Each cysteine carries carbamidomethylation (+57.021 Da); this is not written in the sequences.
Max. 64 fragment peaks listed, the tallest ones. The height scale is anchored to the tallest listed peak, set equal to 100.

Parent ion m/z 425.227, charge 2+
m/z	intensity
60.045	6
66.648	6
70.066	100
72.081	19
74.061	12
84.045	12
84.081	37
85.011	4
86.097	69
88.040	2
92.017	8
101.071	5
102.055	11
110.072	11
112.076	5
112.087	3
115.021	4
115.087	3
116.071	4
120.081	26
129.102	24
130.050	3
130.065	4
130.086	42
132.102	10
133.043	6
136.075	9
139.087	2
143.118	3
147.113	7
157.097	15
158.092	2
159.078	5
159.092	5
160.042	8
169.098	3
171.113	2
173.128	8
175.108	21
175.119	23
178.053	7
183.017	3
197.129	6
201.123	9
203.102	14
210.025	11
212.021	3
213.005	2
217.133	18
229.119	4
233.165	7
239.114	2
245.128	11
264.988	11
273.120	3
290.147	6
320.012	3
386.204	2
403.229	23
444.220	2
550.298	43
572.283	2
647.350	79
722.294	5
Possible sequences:
  TTPFLDR (almost certain, 98%)
Modifications: none
Elemental formula: C38H60N10O12
Calculated mass: 848.4392 Da
Share of listed intensity explained: 57%
Bonds covered: 5 of 6
Protein match: Desmocollin-1 (DSC1, Q08554)
Position in protein: 306-312
Species: Homo sapiens
Observed mass: 848.439 Da
Cleavage: one end was not made by the enzyme
Order not fixed by the main ion series: none
Marked peaks:
70.066,imm(P)
74.061,a1
86.097,imm(L/I)
88.040,imm(D)
112.087,imm(R-NH3)
120.081,imm(F)
158.092,y1-NH3
175.108,a2
175.119,y1
201.123,internal LD-CO
203.102,b2
217.133,internal PF-CO
229.119,internal LD
245.128,internal PF
273.120,y2-NH3
290.147,y2
386.204,y3-NH3
403.229,y3
550.298,y4
647.350,y5

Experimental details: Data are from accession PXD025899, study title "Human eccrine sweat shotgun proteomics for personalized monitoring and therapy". This sample is of Homo sapiens origin. Experimental condition: material: eccrine sweat; clinical group: healthy. Digestion of the proteins employed trypsin. Instrument = Q Exactive Plus. Multiply charged fragments may be listed at their singly charged m/z, since the data were charge-deconvoluted.